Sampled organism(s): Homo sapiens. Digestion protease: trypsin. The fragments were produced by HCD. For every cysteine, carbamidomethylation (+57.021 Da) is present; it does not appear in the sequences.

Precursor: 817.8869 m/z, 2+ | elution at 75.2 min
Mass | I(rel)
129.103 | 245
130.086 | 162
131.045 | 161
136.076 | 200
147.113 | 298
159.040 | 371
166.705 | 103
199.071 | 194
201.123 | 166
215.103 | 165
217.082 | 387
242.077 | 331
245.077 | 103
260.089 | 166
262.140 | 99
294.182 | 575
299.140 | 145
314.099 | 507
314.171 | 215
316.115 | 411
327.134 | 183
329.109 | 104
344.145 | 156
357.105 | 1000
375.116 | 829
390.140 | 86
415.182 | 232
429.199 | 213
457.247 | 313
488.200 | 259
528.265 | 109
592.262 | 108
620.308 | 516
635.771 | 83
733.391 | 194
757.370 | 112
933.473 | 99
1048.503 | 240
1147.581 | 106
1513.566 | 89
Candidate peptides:
1. (carb)-DTDIVDEAIYYFK | 99%
Mods: carbamylation on the N-terminus
Formula: C75H107N15O26
Matched intensity: 84%
Bonds covered: 11 of 12
Source protein: Actin-related protein 2/3 complex subunit 3 (ARPC3, O15145)
Residues: 38-50
Organism: Homo sapiens
Neutral mass: 1633.759 Da
Residues whose order the peaks leave open: E7-A8
Peak assignments:
b3-H2O	357.105
b3	375.116
y2	294.182
y4	620.308
int. DEA	316.115
int. TD	217.082
b1	159.040
b2-H2O	242.077
y3	457.247
y1	147.113
b4	488.200
y1-H2O	129.103
y8	1048.503
int. VDEA	415.182
int. EAI	314.171
int. DEAI	429.199
immonium Y	136.076
y5	733.391
int. TD-H2O	199.071
int. YY	327.134
b2	260.089
int. VD	215.103
y1-NH3	130.086
a1	131.045
int. VDE	344.145
int. YY-CO	299.140
y9	1147.581
int. DE	245.077
y7	933.473